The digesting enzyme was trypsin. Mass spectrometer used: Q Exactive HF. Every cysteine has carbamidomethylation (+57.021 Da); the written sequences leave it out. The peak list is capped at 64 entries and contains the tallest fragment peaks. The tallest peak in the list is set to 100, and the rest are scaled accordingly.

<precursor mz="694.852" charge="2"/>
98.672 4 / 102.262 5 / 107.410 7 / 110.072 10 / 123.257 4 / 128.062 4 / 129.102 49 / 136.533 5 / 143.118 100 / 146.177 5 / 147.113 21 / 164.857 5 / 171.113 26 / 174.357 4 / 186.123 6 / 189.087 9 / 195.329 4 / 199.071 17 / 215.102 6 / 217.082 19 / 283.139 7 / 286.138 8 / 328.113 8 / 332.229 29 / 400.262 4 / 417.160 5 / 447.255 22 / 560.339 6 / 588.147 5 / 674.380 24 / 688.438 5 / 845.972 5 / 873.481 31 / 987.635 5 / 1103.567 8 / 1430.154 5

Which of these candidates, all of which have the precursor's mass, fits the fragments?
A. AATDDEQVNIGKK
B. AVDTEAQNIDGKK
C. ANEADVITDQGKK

Best fit: B
The matched b and y ions number 2 for A, 9 for B and 2 for C.

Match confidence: 99%
Interpreted peaks: 147.113 [y1 +K], 332.229 [y3 +GK], 447.255 [y4 +D], 560.339 [y5 +I], 674.380 [y6 +N], 873.481 [y8 +AQ], 1103.567 [y10 +TE], 171.113 [b2 +AV], 286.138 [b3 +D], 129.102 [y1-H2O], 143.118 [a2], 186.123 [GK internal], 189.087 [DT-CO internal], 199.071 [DT-H2O internal], 215.102 [VD internal], 217.082 [DT internal], 417.160 [DTEA internal]